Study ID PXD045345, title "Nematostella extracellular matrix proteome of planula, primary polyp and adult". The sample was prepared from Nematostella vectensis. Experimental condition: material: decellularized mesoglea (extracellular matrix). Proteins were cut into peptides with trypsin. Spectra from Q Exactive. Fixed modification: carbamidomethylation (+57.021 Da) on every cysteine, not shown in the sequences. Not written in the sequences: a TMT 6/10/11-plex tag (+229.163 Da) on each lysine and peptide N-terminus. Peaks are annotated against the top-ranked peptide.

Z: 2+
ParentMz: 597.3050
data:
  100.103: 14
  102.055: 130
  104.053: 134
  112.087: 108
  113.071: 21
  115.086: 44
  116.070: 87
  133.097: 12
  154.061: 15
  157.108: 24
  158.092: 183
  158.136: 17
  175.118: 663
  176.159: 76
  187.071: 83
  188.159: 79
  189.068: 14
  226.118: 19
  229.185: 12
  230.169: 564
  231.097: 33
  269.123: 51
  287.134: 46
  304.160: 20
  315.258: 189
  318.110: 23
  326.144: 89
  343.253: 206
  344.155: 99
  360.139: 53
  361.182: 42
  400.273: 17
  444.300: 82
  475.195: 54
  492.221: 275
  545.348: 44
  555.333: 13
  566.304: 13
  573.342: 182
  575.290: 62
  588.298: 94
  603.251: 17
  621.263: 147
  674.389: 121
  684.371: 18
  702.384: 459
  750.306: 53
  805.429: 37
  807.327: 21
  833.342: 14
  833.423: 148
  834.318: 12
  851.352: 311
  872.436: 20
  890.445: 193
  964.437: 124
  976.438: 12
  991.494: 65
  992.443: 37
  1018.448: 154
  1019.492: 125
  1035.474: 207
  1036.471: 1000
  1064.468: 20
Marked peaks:
mz,ion
175.118,y1 +R
304.160,y2 +E
361.182,y3 +G
492.221,y4 +M
621.263,y5 +E
750.306,y6 +E
851.352,y7 +T
343.253,b1 +I
444.300,b2 +T
573.342,b3 +E
702.384,b4 +E
833.423,b5 +M
890.445,b6 +G
1019.492,b7 +E
157.108,y1-H2O
158.092,y1-NH3
287.134,y2-NH3
344.155,y3-NH3
475.195,y4-NH3
603.251,y5-H2O
833.342,y7-H2O
555.333,b3-H2O
684.371,b4-H2O
872.436,b6-H2O
315.258,a1
545.348,a3
674.389,a4
805.429,a5
991.494,a7
588.298,prec-H2O 2+
187.071,int. GE
189.068,int. MG
231.097,int. TE
318.110,int. EMG
360.139,int. TEE
102.055,imm(E)
104.053,imm(M)
112.087,imm(R-NH3)
230.169,tag ion
Candidates, best first:
* ITEEMGER | secure, 99%
Mods: only the fixed ones | Formula: C46[13C]4H85N12[15N]O18S | Theoretical neutral mass: 1192.5961 Da | Error: -0.5 ppm | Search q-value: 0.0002 | Protein match: Integrin beta (NEMVEDRAFT_v1g123281, A7SM23) | Protein positions: 638-645 | Observed mass: 1192.595 Da | Residues whose order the peaks leave open: none